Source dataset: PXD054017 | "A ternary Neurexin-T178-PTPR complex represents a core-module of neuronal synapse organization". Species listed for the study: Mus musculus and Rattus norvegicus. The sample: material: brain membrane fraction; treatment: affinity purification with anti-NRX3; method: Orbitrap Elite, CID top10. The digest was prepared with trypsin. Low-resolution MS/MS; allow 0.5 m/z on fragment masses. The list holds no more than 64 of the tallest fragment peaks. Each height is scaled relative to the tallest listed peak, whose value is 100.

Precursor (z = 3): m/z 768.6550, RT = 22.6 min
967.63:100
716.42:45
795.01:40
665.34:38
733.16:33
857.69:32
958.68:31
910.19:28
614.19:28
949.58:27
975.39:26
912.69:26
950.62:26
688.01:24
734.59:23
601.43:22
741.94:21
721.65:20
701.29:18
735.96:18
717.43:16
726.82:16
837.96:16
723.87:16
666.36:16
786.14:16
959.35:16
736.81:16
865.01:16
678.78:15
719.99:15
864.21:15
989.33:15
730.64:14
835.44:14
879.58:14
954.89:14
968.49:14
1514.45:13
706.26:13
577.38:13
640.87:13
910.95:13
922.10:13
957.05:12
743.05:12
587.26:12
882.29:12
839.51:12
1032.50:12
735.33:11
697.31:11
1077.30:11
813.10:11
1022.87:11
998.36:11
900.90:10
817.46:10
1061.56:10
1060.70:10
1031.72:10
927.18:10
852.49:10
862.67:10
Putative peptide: [Acetyl]-SLKDDDSGDHDQNEENSTQK, 99%
Modified residues: acetylation on the N-terminus | Elemental formula: C89H138N28O44 | Calculated monoisotopic mass: 2302.9422 Da | Error: +0.4 ppm | Share of listed intensity explained: 35% | From protein: Cholinergic receptor nicotinic gamma subunit (Eif4e2, A0A0G2K933) | Protein positions: 2-21 | Protein's organism: Rattus norvegicus | Observed mass: 2302.943 Da
Peaks accounted for: 577.38: y5, 601.43: b5, 665.34: y11²⁺, 706.26: y6, 716.42: b6, 717.43: b6 isotope, 735.33: b13²⁺, 795.01: y14²⁺, 817.46: y7-H2O, 835.44: y7, 852.49: y15²⁺, 910.19: y16²⁺, 949.58: y8, 967.63: y17²⁺, 975.39: b9, 1031.72: y18²⁺